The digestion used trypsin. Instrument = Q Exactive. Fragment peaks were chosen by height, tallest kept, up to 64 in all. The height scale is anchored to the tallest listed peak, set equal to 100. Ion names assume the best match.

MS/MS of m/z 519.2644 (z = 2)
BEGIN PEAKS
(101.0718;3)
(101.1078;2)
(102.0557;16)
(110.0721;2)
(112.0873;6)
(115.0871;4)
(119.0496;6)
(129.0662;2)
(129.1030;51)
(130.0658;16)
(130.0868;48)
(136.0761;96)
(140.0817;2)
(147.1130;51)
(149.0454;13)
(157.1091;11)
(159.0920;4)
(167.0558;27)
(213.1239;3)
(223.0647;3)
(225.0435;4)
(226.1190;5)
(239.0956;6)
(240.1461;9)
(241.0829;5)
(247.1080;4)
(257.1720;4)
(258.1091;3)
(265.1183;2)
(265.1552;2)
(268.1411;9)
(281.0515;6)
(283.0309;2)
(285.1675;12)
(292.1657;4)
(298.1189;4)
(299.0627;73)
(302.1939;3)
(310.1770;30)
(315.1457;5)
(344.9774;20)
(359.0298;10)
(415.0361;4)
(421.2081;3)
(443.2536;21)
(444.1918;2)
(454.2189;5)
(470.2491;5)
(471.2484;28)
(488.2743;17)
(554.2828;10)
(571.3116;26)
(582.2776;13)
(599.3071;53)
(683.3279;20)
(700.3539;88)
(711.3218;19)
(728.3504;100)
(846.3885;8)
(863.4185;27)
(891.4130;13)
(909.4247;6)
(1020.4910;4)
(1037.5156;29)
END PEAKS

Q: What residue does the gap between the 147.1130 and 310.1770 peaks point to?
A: The spacing comes out at 163.0640. That corresponds to tyrosine (Y), residue mass 163.0633.

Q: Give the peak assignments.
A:
ion	m/z
imm Q	101.0718
imm K	101.1078
imm E	102.0557
imm R-NH3	112.0873
y1-H2O	129.1030
y1-NH3	130.0868
imm Y	136.0761
y1	147.1130
imm W	159.0920
a2	257.1720
internal QE	258.1091
b2-NH3	268.1411
b2	285.1675
y2-H2O	292.1657
y2	310.1770
internal QW	315.1457
y3-H2O	421.2081
a3	443.2536
internal WQE	444.1918
b3-NH3	454.2189
b3	471.2484
a4	571.3116
b4-NH3	582.2776
b4	599.3071
a5	700.3539
b5-NH3	711.3218
b5	728.3504
a6	863.4185
b6	891.4130
precursor	1037.5156

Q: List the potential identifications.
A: RQWQEYK (prob. 99%)

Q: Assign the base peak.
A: m/z 728.3504 represents b5, namely the first 5 residues (RQWQE), charge 1+.